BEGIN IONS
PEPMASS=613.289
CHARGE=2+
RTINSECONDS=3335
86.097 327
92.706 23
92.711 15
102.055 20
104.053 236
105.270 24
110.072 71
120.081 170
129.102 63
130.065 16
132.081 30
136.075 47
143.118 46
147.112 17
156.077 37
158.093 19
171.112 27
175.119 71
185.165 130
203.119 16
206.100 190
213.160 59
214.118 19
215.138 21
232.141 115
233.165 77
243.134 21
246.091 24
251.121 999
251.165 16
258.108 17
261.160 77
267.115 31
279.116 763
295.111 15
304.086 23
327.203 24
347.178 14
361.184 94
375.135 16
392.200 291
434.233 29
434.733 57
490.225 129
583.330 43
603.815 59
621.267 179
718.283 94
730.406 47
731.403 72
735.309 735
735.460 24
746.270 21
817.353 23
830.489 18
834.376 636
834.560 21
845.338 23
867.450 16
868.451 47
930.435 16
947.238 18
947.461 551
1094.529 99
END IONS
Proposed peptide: MFLVNMEEGR
P(correct): 0.99
Modified residues: none
Theoretical neutral mass: 1224.5631 Da
Share of listed intensity explained: 82%
Cleavages seen: 9 of 9
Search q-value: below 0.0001
Neutral mass: 1224.563 Da
What each peak is:
  175.119 y1
  232.141 y2
  361.184 y3
  490.225 y4
  621.267 y5
  735.309 y6
  834.376 y7
  947.461 y8
  1094.529 y9
  279.116 b2
  392.200 b3
  158.093 y1-NH3
  718.283 y6-NH3
  817.353 y7-NH3
  930.435 y8-NH3
  251.121 a2
  185.165 internal LV-CO
  213.160 internal LV
  214.118 internal VN
  233.165 internal FL-CO
  246.091 internal NM
  261.160 internal FL
  327.203 internal LVN
  375.135 internal NME
  86.097 L/I immonium
  102.055 E immonium
  104.053 M immonium
  120.081 F immonium

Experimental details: Species sampled: Maribacter sp. MAR_2009_72. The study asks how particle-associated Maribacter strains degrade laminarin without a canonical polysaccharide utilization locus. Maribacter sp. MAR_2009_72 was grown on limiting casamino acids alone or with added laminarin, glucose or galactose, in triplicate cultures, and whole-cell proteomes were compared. Sample details: strain: MAR_2009_72 (DSM 29384); material: cells; medium: HaHa_100V with 0.3 g/L casamino acids; treatment: galactose; dose: 2 g/L; time: harvest at OD600 0.25. Digestion protease: trypsin. Fragmentation by HCD; spectra measured on Q Exactive HF.